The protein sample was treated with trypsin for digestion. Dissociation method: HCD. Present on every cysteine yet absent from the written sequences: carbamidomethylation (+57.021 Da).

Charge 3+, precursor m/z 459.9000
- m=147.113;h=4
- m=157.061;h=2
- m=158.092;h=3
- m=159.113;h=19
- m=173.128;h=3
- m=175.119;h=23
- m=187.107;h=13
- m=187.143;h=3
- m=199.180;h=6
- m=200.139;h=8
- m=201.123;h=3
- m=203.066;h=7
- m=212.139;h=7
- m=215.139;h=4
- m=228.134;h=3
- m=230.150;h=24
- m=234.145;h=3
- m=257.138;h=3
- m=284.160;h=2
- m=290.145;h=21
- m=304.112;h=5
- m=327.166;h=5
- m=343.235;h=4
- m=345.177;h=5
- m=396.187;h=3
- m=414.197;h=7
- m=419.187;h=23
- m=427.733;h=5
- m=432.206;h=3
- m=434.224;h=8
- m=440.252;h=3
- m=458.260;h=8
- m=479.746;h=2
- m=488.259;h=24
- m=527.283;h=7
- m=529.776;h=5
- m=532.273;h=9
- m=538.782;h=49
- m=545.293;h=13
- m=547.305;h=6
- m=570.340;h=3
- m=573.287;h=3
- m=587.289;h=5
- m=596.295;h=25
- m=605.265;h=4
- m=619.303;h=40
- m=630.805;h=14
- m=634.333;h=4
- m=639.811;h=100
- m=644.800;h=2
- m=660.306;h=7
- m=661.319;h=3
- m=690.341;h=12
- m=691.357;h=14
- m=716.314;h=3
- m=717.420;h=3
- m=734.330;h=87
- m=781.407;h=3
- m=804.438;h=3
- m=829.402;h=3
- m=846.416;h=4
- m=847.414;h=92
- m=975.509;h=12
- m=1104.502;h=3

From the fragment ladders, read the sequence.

The precursor's neutral mass is 1376.678 Da, given m/z 459.9000 and charge 3+.

Reading from the C-terminal end, the y series starts at water plus a proton (19.018):
y1 175.119: +156.101 = R
y2 290.145: +115.026 = D
y3 419.187: +129.042 = E
y4 532.273: +113.086 = L/I
y5 619.303: +87.030 = S
y6 734.330: +115.027 = D
y7 847.414: +113.084 = L/I
y8 975.509: +128.095 = K
Mass difference, last y ion to MH+: 402.18 = residues not identified by this step

The b series is read from the N-terminus and starts from a proton (1.007):
b2 187.107: +186.100 = possibly S + V (order not shown)
b 846.416: +659.309 = residues not identified by this step

Between the cleavages of b 187.107 and y 975.509, by the precursor mass: 216.08 = possibly D + T, or E + S (order not shown)

Combined: <gap 186.100><gap 216.08>KLDSLEDR. These steps give only the mass of each gap. L is written for L/I.

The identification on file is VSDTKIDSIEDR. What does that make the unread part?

VS weighs 186.100, for the gap of 186.100.
DT weighs 216.075, for the gap of 216.08.
Peptide mass: 1376.678 Da (calculated).

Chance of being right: 0.99
Interpreted peaks: y11 2+ (639.811), y7 (847.414), y6 (734.330), y9 2+ (538.782), y5 (619.303), y10 2+ (596.295), int(TK) (230.150), y8 2+ (488.259), y1 (175.119), y3 (419.187), y2 (290.145), a2 (159.113), y11-H2O 2+ (630.805), b2 (187.107), y8 (975.509), y4 (532.273), int(DTKI) (458.260), int(TK-H2O) (212.139), int(SD) (203.066), int(DTK) (345.177), y10-H2O 2+ (587.289), int(SDT) (304.112), y9-H2O 2+ (529.776), int(DTK-H2O) (327.166), int(TKI) (343.235), b8 (846.416), int(SI) (201.123), int(SDTK) (432.206), y6-H2O (716.314), b5-H2O 2+ (257.138), y1-NH3 (158.092), int(SI-CO) (173.128), y8-NH3 2+ (479.746)